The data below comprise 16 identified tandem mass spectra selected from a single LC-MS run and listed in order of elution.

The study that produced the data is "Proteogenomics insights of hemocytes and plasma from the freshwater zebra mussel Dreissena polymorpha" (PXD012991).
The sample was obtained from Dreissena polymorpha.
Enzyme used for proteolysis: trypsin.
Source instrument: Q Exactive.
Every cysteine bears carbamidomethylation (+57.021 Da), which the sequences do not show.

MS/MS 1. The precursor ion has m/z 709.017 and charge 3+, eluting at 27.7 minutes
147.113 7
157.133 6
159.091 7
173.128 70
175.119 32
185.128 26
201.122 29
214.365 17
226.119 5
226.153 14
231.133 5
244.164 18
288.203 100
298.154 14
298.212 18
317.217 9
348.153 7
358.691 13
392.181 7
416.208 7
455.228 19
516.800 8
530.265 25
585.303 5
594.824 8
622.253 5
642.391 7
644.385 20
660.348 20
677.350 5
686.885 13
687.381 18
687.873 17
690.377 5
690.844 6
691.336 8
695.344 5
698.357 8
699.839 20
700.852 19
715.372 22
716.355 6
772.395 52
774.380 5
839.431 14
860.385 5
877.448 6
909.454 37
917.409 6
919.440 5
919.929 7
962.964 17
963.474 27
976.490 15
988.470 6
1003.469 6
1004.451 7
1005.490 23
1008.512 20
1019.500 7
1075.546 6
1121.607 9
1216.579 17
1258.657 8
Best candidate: SLSCGPQHHLVHGPNTDLR, probability 99%
Share of listed intensity explained: 51%
Backbone bonds with an ion: 12 of 18
Identified fragments: {"y1": 175.119, "y2": 288.203, "y6": 715.372, "y7": 772.395, "y8": 909.454, "y8^2": 455.228, "y9": 1008.512, "y10": 1121.607, "y11": 1258.657, "y12^2": 698.357, "y15^2": 839.431, "y17^2": 962.964, "y18^2": 1019.500, "b2": 201.122, "b9": 1004.451, "b11": 1216.579, "b17^2": 919.440, "a2": 173.128, "internal PQ": 226.119, "y17^2+i": 963.474}

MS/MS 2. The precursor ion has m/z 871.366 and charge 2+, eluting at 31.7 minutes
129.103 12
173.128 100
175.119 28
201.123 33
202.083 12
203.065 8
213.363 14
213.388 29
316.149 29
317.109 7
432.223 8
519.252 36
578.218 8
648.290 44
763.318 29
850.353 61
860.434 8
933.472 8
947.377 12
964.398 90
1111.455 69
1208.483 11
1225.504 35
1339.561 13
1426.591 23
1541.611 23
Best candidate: SIDSNNFNSDESQER, probability 99%
Share of listed intensity explained: 90%
Backbone bonds with an ion: 12 of 14
Organism: Dreissena polymorpha
Identified fragments: {"y1": 175.119, "y3": 432.223, "y4": 519.252, "y5": 648.290, "y6": 763.318, "y7": 850.353, "y8": 964.398, "y9": 1111.455, "y10": 1225.504, "y11": 1339.561, "y12": 1426.591, "y13": 1541.611, "b2": 201.123, "b3": 316.149, "y8-NH3": 947.377, "y10-NH3": 1208.483, "a2": 173.128, "internal SN": 202.083, "internal DS": 203.065, "internal DSN": 317.109}

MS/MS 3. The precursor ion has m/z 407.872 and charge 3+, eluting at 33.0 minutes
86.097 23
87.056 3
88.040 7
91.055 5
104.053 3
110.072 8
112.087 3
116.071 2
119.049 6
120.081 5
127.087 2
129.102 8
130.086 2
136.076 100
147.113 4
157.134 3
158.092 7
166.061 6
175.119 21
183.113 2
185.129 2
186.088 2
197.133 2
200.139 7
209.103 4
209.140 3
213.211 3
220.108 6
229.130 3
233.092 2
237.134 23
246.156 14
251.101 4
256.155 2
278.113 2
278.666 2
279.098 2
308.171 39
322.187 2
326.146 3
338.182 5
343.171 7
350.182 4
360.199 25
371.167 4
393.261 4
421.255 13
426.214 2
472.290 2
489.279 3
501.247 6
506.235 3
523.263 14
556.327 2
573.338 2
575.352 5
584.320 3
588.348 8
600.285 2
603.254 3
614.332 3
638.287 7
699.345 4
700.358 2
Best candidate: VHALYDYNAR, probability 99%
Share of listed intensity explained: 75%
Backbone bonds with an ion: 8 of 9
Identified fragments: {"y1": 175.119, "y2": 246.156, "y3": 360.199, "y4": 523.263, "y5": 638.287, "b2": 237.134, "b3": 308.171, "b4": 421.255, "b5": 584.320, "b6": 699.345, "y1-NH3": 158.092, "y2-NH3": 229.130, "y3-NH3": 343.171, "y4-NH3": 506.235, "a2": 209.140, "a4": 393.261, "a5": 556.327, "internal AL-CO": 157.134, "internal AL": 185.129, "internal NA": 186.088, "internal HA": 209.103, "internal YD-CO": 251.101, "internal YN": 278.113, "internal YD": 279.098, "internal HAL": 322.187, "immonium L/I": 86.097, "immonium N": 87.056, "immonium D": 88.040, "immonium H": 110.072, "immonium R-NH3": 112.087, "immonium Y": 136.076}

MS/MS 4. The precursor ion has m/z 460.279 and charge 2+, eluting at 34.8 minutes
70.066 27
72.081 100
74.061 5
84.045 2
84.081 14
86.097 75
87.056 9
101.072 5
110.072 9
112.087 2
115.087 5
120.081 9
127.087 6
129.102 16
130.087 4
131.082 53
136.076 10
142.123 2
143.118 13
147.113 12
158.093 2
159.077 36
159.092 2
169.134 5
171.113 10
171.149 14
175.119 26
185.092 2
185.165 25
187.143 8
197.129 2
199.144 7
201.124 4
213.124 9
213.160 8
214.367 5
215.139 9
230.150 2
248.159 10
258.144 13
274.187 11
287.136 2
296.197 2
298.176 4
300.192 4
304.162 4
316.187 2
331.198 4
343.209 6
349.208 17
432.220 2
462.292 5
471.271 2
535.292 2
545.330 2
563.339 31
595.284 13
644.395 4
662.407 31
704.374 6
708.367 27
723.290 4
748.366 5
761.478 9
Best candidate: SAVVTLTTK, probability 90%
Share of listed intensity explained: 67%
Backbone bonds with an ion: 7 of 8
Organism: Dreissena polymorpha
Identified fragments: {"y1": 147.113, "y2": 248.159, "y3": 349.208, "y4": 462.292, "y5": 563.339, "y6": 662.407, "y7": 761.478, "b2": 159.077, "b3": 258.144, "y1-H2O": 129.102, "y1-NH3": 130.087, "y3-H2O": 331.198, "y5-H2O": 545.330, "y6-H2O": 644.395, "a2": 131.082, "a3": 230.150, "internal AV-CO": 143.118, "internal AV": 171.113, "internal VV-CO": 171.149, "internal TL-CO": 187.143, "internal TL-H2O": 197.129, "internal VV": 199.144, "internal VT": 201.124, "internal TL": 215.139, "internal TLT-H2O": 298.176, "internal VVT": 300.192, "internal TLT": 316.187, "immonium V": 72.081, "immonium T": 74.061, "immonium K-NH3": 84.081, "immonium L/I": 86.097}

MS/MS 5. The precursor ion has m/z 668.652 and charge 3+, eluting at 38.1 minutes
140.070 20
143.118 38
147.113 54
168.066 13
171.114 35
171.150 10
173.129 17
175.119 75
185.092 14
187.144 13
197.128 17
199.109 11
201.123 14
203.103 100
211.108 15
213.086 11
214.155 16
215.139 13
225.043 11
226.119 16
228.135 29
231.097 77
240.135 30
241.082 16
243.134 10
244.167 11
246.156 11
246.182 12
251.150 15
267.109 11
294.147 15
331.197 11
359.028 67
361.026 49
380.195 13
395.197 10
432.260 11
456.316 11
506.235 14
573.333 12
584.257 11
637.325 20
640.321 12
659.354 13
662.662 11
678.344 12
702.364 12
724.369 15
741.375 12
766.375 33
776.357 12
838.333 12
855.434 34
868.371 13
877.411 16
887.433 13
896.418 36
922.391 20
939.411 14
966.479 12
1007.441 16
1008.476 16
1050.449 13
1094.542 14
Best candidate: TEEELHEKELELETM[Oxidation]K, probability 99%
Share of listed intensity explained: 35%
Backbone bonds with an ion: 8 of 15
Organism: Dreissena polymorpha
Identified fragments: {"y1": 147.113, "y2": 294.147, "y3": 395.197, "y5": 637.325, "y6": 766.375, "y8": 1008.476, "y14^2": 887.433, "b2": 231.097, "b7": 868.371, "y3-CH4SO": 331.197, "y4-H2O": 506.235, "y6-CH4SO": 702.364, "y14-CH4SO^2": 855.434, "b2-H2O": 213.086, "b5-H2O": 584.257, "a2": 203.103, "prec-H2O^3": 662.662, "internal ELH": 380.195}

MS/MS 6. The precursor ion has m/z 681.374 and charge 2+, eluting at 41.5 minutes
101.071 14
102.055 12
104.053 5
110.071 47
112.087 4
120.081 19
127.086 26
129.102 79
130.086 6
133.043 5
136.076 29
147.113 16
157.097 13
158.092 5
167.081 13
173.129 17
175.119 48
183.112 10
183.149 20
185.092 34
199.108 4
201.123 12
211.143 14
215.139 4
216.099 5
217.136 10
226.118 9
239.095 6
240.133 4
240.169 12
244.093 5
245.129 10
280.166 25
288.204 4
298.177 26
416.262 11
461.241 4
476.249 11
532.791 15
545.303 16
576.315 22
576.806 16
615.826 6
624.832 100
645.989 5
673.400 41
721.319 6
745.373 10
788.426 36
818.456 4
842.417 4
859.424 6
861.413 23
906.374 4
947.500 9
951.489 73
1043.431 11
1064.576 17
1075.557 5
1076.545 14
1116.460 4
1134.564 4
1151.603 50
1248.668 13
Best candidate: IPSIYDKEQLR, probability 99%
Share of listed intensity explained: 62%
Backbone bonds with an ion: 10 of 10
Organism: Dreissena polymorpha
Identified fragments: {"y1": 175.119, "y2": 288.204, "y3": 416.262, "y4": 545.303, "y5": 673.400, "y6": 788.426, "y7": 951.489, "y7^2": 476.249, "y8": 1064.576, "y8^2": 532.791, "y9": 1151.603, "y10": 1248.668, "y10^2": 624.832, "b2": 211.143, "b3": 298.177, "y1-NH3": 158.092, "y10-H2O^2": 615.826, "b3-H2O": 280.166, "a2": 183.149, "internal PS-CO": 157.097, "internal PS-H2O": 167.081, "internal SI-CO": 173.129, "internal SI-H2O": 183.112, "internal PS": 185.092, "internal SI": 201.123, "internal PSIY": 461.241, "immonium Q": 101.071, "immonium E": 102.055, "immonium R-NH3": 112.087, "immonium Y": 136.076}

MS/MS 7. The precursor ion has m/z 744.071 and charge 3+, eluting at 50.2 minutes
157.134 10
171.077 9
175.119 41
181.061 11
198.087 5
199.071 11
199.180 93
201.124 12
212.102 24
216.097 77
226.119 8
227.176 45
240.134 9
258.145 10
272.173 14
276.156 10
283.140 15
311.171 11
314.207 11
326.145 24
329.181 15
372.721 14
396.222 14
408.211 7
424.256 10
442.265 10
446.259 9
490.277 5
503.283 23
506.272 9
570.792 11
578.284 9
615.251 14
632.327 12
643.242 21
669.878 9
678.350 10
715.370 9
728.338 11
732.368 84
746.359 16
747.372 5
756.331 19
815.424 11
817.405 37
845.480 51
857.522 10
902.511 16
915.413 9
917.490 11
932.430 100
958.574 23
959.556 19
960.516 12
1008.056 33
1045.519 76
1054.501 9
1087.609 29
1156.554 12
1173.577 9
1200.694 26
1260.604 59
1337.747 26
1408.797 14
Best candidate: TNPNNPALAHLETIPTSVGKR, probability 99%
Share of listed intensity explained: 31%
Backbone bonds with an ion: 11 of 20
Organism: Dreissena polymorpha
Identified fragments: {"y1": 175.119, "y7^2": 372.721, "y8": 857.522, "y9": 958.574, "y10": 1087.609, "y11": 1200.694, "y12": 1337.747, "y13": 1408.797, "y16^2": 845.480, "y17^2": 902.511, "y19^2": 1008.056, "b2": 216.097, "b2-H2O": 198.087, "b2-NH3": 199.071, "internal NPA": 283.140, "internal NPN": 326.145, "internal NPAL": 396.222, "internal PALAH": 490.277}

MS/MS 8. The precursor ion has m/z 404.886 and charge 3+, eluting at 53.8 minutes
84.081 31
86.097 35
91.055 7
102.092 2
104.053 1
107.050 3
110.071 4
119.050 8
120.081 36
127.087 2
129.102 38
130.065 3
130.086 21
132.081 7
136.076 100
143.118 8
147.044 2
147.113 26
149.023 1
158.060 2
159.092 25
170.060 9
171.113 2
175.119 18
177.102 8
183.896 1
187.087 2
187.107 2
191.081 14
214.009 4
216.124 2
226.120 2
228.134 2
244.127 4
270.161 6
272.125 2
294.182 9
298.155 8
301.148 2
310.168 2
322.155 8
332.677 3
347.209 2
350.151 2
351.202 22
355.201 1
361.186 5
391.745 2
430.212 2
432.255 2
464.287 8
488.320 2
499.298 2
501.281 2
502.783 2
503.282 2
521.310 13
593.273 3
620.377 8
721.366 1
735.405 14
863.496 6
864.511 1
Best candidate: YWKDVGLGFK, probability 99%
Share of listed intensity explained: 74%
Backbone bonds with an ion: 8 of 9
Organism: Dreissena polymorpha
Identified fragments: {"y1": 147.113, "y2": 294.182, "y3": 351.202, "y4": 464.287, "y5": 521.310, "y6": 620.377, "y7": 735.405, "y8": 863.496, "y8^2": 432.255, "b2": 350.151, "b4": 593.273, "y1-H2O": 129.102, "y1-NH3": 130.086, "a2": 322.155, "internal GL-CO": 143.118, "internal GL": 171.113, "internal GLG": 228.134, "internal KD": 244.127, "internal DVG": 272.125, "internal WKD": 430.212, "immonium K-NH3": 84.081, "immonium L/I": 86.097, "immonium F": 120.081, "immonium Y": 136.076, "immonium W": 159.092}

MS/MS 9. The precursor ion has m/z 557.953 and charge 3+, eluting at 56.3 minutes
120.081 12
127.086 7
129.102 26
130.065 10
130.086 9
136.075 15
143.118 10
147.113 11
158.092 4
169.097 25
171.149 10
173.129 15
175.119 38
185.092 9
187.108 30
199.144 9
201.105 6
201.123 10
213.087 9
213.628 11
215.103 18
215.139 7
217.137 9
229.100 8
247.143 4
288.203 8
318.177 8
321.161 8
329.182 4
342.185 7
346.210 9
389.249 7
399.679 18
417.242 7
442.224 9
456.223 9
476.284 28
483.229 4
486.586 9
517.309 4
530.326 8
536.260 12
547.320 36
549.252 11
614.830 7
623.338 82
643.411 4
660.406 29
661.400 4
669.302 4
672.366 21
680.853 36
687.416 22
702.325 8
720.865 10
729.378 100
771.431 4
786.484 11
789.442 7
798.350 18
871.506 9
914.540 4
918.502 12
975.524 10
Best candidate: VDPDNRWELASTLR, probability 99%
Share of listed intensity explained: 55%
Backbone bonds with an ion: 11 of 13
Identified fragments: {"y1": 175.119, "y2": 288.203, "y3": 389.249, "y4": 476.284, "y5": 547.320, "y6": 660.406, "y7": 789.442, "y8": 975.524, "y10^2": 623.338, "y11^2": 680.853, "y12^2": 729.378, "y12^3": 486.586, "b2": 215.103, "y1-NH3": 158.092, "y7-H2O": 771.431, "y10-NH3^2": 614.830, "y12-NH3^2": 720.865, "a2": 187.108, "internal DP-CO": 185.092, "internal DP": 213.087, "internal TL": 215.139, "internal PDNR": 483.229, "internal PDNRWE": 798.350}

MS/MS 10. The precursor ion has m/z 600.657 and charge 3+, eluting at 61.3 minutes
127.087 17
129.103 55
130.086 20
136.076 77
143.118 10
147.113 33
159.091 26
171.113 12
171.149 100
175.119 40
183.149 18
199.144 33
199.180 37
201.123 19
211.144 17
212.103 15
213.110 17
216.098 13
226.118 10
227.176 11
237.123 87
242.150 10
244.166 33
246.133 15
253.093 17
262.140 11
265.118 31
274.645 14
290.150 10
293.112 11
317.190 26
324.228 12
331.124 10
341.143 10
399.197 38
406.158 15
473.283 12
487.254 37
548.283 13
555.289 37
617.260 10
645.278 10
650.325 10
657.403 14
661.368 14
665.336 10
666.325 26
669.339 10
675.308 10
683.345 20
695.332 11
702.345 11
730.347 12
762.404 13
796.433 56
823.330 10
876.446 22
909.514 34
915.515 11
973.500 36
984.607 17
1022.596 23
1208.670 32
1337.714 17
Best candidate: VVTYEGELLLQGVHDK, probability 99%
Share of listed intensity explained: 42%
Backbone bonds with an ion: 11 of 15
Organism: Dreissena polymorpha
Identified fragments: {"y1": 147.113, "y2": 262.140, "y3": 399.197, "y5": 555.289, "y6": 683.345, "y7": 796.433, "y8": 909.514, "y9": 1022.596, "y11": 1208.670, "y12": 1337.714, "b2": 199.144, "y1-H2O": 129.103, "y1-NH3": 130.086, "y6-H2O": 665.336, "y6-NH3": 666.325, "a2": 171.149, "immonium Y": 136.076}

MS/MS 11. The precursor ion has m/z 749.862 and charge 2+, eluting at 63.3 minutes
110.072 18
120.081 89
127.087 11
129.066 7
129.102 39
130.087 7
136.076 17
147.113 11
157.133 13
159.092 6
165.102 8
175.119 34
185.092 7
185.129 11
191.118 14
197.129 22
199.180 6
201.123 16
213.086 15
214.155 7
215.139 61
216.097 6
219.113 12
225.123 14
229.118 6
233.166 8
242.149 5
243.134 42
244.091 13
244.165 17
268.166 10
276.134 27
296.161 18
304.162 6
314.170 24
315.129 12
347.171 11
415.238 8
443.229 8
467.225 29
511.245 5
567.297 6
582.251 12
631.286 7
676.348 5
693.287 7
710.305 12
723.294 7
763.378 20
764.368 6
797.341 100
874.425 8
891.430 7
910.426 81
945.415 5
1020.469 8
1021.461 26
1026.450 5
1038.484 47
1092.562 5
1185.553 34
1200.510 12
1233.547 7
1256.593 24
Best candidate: ELAFQISQDYER, probability 99%
Share of listed intensity explained: 72%
Backbone bonds with an ion: 10 of 11
Organism: Dreissena polymorpha
Identified fragments: {"y1": 175.119, "y2": 304.162, "y3": 467.225, "y4": 582.251, "y5": 710.305, "y6": 797.341, "y7": 910.426, "y8": 1038.484, "y9": 1185.553, "y10": 1256.593, "b2": 243.134, "b3": 314.170, "y5-NH3": 693.287, "y8-H2O": 1020.469, "y8-NH3": 1021.461, "b2-H2O": 225.123, "b3-H2O": 296.161, "b4-H2O": 443.229, "a2": 215.139, "internal LA-CO": 157.133, "internal LA": 185.129, "internal AF-CO": 191.118, "internal IS": 201.123, "internal QI-CO": 214.155, "internal SQ": 216.097, "internal AF": 219.113, "internal QI": 242.149, "internal QD": 244.091, "internal FQ": 276.134, "internal AFQ": 347.171, "immonium F": 120.081, "immonium Y": 136.076}

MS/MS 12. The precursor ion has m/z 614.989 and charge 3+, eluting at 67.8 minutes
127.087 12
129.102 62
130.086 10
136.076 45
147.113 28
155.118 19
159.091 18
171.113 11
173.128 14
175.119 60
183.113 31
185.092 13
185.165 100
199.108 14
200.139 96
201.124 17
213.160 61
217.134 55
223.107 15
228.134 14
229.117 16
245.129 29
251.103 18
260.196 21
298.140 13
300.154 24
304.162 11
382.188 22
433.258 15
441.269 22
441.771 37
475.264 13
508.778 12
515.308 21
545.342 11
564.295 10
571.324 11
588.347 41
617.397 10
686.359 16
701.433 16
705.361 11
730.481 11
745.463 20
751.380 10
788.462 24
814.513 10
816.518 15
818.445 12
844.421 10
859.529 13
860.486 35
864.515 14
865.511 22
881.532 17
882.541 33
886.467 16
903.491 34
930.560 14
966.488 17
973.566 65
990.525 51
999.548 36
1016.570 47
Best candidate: NLPFPFHPDQDFKIK, probability 90%
Share of listed intensity explained: 20%
Backbone bonds with an ion: 6 of 14
Organism: Dreissena polymorpha
Identified fragments: {"y1": 147.113, "y2": 260.196, "y8": 990.525, "y9^2": 564.295, "y11^2": 686.359, "b2": 228.134, "y1-H2O": 129.102, "y1-NH3": 130.086, "y12-NH3^2": 751.380, "a2": 200.139}

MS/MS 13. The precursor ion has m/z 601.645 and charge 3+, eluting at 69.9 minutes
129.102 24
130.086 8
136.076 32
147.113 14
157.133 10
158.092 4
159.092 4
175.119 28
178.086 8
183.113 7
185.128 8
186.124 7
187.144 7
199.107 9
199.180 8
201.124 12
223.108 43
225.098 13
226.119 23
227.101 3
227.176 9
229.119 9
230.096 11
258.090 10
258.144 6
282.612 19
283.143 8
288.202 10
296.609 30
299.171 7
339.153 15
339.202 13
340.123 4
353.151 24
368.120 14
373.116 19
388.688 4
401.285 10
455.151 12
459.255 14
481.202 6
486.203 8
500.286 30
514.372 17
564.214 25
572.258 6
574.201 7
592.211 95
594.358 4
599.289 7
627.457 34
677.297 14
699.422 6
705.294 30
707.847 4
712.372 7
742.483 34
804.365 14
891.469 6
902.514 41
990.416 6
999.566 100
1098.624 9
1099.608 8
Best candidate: SHDDHLVPCDLLLLR, probability 99%
Share of listed intensity explained: 68%
Backbone bonds with an ion: 13 of 14
Organism: Dreissena polymorpha
Identified fragments: {"y1": 175.119, "y2": 288.202, "y3": 401.285, "y4": 514.372, "y5": 627.457, "y6": 742.483, "y7": 902.514, "y8": 999.566, "y8^2": 500.286, "y9": 1098.624, "b2": 225.098, "b3": 340.123, "b4": 455.151, "b5": 592.211, "b5^2": 296.609, "b6": 705.294, "b6^2": 353.151, "b7": 804.365, "y1-NH3": 158.092, "b5-H2O": 574.201, "a5": 564.214, "a6": 677.297, "internal LL-CO": 199.180, "internal DL-CO": 201.124, "internal LL": 227.176, "internal DL": 229.119, "internal PC-CO": 230.096, "internal PC": 258.090, "internal HDD": 368.120, "internal PCD": 373.116, "internal DDHL": 481.202, "internal PCDL": 486.203, "internal PCDLL": 599.289, "internal PCDLLL": 712.372}

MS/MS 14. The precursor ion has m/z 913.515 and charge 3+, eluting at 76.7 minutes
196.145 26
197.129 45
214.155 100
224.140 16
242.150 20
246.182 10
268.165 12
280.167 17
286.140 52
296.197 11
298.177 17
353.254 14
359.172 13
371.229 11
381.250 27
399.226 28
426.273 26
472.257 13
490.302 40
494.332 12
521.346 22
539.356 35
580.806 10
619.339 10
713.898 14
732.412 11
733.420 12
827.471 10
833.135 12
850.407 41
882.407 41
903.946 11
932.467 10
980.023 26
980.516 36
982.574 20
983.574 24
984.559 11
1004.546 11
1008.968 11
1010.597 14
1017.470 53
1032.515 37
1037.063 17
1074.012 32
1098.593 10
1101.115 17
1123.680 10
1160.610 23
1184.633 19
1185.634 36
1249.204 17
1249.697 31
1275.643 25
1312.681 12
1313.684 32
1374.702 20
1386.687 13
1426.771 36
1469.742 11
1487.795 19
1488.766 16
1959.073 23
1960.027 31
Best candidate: QIPSIKLPNFILVDKGQNENPFVK, probability 90%
Share of listed intensity explained: 40%
Backbone bonds with an ion: 10 of 23
Organism: Dreissena polymorpha
Identified fragments: {"y2": 246.182, "y3^2": 197.129, "y4": 490.302, "y9": 1032.515, "y10": 1160.610, "y10^2": 580.806, "y11": 1275.643, "y12": 1374.702, "y13": 1487.795, "y17^2": 980.023, "y22^2": 1249.204, "y22^3": 833.135, "b2": 242.150, "b2-H2O": 224.140, "a2": 214.155, "internal IPS-H2O": 280.167, "internal IPS": 298.177, "internal PNF": 359.172, "internal PSIK": 426.273, "internal LPNF": 472.257, "internal PSIKL": 539.356, "y22^2+i": 1249.697}
Likely interfering peptide: GDIILQSDHIIETLTR (2+), giving b3 286.140, b4 399.226, y5 619.339, y8 982.574, y10 1184.633, y11 1312.681

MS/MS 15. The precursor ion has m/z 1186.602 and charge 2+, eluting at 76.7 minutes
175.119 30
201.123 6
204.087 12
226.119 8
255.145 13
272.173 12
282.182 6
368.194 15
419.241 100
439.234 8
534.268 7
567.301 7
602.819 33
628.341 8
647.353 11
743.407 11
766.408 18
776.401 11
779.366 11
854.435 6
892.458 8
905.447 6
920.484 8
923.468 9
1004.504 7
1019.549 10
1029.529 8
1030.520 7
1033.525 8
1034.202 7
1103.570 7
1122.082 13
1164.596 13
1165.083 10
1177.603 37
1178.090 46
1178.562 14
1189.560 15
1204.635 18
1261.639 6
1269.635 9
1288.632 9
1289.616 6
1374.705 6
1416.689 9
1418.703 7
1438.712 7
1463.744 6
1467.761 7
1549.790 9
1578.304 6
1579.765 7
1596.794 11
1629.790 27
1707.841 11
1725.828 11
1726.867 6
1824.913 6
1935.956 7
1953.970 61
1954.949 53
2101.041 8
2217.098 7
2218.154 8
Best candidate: EASVTVRPNWEVVEELDFPR, probability 99%
Share of listed intensity explained: 55%
Backbone bonds with an ion: 12 of 19
Organism: Dreissena polymorpha
Identified fragments: {"y1": 175.119, "y2": 272.173, "y3": 419.241, "y4": 534.268, "y5": 647.353, "y6": 776.401, "y7": 905.447, "y8": 1004.504, "y9": 1103.570, "y11": 1418.703, "y13": 1629.790, "y19^2": 1122.082, "b7": 743.407, "b11": 1269.635, "b13": 1467.761, "b14": 1596.794, "b15": 1725.828, "b17": 1953.970, "b18": 2101.041, "y2-NH3": 255.145, "b14-NH3": 1579.765, "b15-H2O": 1707.841, "b15-H2O^2": 854.435, "b17-H2O": 1935.956, "prec-H2O^2": 1177.603, "prec-NH3^2": 1178.090, "internal VT": 201.123}

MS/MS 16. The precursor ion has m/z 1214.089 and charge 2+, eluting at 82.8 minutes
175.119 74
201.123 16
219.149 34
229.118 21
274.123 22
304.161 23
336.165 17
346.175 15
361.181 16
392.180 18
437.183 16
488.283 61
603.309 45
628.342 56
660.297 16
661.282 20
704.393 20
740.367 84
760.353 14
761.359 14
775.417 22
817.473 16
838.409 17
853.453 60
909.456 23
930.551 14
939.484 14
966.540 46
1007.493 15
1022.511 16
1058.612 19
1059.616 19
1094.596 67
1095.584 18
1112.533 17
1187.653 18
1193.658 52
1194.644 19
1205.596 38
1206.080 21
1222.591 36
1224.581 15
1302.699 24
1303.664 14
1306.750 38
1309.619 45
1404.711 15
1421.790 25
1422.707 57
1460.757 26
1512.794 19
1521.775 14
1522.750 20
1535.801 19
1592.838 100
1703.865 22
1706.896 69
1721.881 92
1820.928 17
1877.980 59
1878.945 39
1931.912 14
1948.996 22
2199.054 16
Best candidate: GFNCAGVEGNDIVQLLHDAIER, probability 99%
Share of listed intensity explained: 49%
Backbone bonds with an ion: 17 of 21
Organism: Dreissena polymorpha
Identified fragments: {"y1": 175.119, "y2": 304.161, "y4": 488.283, "y5": 603.309, "y6": 740.367, "y7": 853.453, "y8": 966.540, "y9": 1094.596, "y10": 1193.658, "y11": 1306.750, "y12": 1421.790, "y13": 1535.801, "y14": 1592.838, "y15": 1721.881, "y16": 1820.928, "y17": 1877.980, "y17^2": 939.484, "y18": 1948.996, "y15-H2O": 1703.865, "internal VE-CO": 201.123, "internal VE": 229.118}